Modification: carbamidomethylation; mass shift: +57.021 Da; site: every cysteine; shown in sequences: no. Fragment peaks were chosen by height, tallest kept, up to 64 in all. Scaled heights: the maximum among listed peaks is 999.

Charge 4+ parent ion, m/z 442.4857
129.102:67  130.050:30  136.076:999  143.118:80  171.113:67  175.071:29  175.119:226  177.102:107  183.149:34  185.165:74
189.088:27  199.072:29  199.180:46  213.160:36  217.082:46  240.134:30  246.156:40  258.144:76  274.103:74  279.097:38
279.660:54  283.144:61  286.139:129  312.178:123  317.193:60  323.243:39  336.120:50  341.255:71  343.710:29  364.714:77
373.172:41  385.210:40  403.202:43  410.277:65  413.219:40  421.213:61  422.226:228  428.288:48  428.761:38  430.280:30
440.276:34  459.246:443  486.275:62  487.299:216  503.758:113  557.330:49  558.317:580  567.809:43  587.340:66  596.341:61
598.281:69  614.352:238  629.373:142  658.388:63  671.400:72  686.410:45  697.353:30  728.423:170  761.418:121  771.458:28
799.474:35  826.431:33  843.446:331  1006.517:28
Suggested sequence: KLVSEGFYDGIVFHR
Chance of being right: 99%
PTMs: none | Elemental formula: C83H123N21O22 | Mass error: -0.8 ppm | Matched intensity: 75% | Bond coverage: 12 of 14 | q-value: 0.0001
Fragment ions: 175.12 -> y1, 312.18 -> y2, 459.25 -> y3, 558.32 -> y4, 279.66 -> y4 2+, 671.40 -> y5, 728.42 -> y6, 364.71 -> y6 2+, 843.45 -> y7, 422.23 -> y7 2+, 1006.52 -> y8, 503.76 -> y8 2+, 341.26 -> b3, 428.29 -> b4, 557.33 -> b5, 614.35 -> b6, 761.42 -> b7, 413.22 -> y7-H2O 2+, 323.24 -> b3-H2O, 410.28 -> b4-H2O, 596.34 -> b6-H2O, 143.12 -> int. GI-CO, 171.11 -> int. GI, 185.17 -> int. LV-CO, 189.09 -> int. SE-CO, 199.07 -> int. SE-H2O, 213.16 -> int. LV, 217.08 -> int. SE, 274.10 -> int. SEG, 279.10 -> int. YD, 286.14 -> int. DGI, 336.12 -> int. YDG, 373.17 -> int. VSEG, 385.21 -> int. DGIV, 136.08 -> imm(Y)

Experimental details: Source species: Methylocystis hydrogenophila. Sample details: strain: SC2; material: cells. The peptides result from digestion with trypsin. MS used: Q Exactive.